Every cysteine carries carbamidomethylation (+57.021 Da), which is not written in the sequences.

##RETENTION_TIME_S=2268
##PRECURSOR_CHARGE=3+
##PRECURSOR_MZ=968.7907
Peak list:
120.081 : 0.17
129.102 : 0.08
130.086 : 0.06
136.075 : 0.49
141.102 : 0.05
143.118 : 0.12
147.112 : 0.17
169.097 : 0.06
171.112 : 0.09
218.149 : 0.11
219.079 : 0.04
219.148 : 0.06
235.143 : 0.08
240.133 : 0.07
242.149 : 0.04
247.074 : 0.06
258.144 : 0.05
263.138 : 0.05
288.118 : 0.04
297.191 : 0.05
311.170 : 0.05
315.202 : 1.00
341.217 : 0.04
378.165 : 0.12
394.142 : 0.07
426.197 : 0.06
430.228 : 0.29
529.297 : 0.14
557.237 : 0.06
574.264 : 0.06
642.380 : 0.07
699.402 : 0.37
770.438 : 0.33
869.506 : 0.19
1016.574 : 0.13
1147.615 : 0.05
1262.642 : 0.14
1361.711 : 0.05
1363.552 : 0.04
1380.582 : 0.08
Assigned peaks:
  147.112 y1 +K
  218.149 y2 +A
  315.202 y3 +P
  430.228 y4 +D
  529.297 y5 +V
  642.380 y6 +I
  699.402 y7 +G
  770.438 y8 +A
  869.506 y9 +V
  1016.574 y10 +F
  1147.615 y11 +M
  1262.642 y12 +D
  1361.711 y13 +V
  171.112 b2 +GL
  258.144 b3 +S
  574.264 b6 +ANM
  1380.582 b14
  129.102 y1-H2O
  130.086 y1-NH3
  297.191 y3-H2O
  240.133 b3-H2O
  311.170 b4-H2O
  426.197 b5-NH3
  557.237 b6-NH3
  1363.552 b14-NH3
  143.118 a2
  141.102 internal-PA-CO
  169.097 internal-PA
  219.079 internal-DM-CO
  235.143 internal-YV-CO
  242.149 internal-AGI
  247.074 internal-DM
  263.138 internal-YV
  288.118 internal-TGE
  341.217 internal-VAGI
  378.165 internal-YVD
  394.142 internal-DMF
  120.081 imm(F)
  136.075 imm(Y)
Proposed peptide: GLSANMGYNANTGEYVDMFVAGIVDPAK
Probability: 0.99
Calculated mass: 2903.3470 Da | Explained intensity: 99% | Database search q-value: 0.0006 | Source protein: Chaperonin GroEL (groEL, Q1PY41) | Organism: Kuenenia stuttgartiensis | Precursor neutral mass: 2903.350 Da | Order not fixed by the main ion series: G1-L2, A4-M6, G7-E14

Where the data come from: Species in the dataset: Candidatus Kuenenia stuttgartensis and Candidatus Brocadia sapporoensis. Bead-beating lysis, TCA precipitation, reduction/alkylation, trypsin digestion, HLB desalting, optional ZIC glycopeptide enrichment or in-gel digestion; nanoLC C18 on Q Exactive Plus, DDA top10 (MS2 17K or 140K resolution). Proteolysis was carried out with trypsin. Fragmentation type: HCD.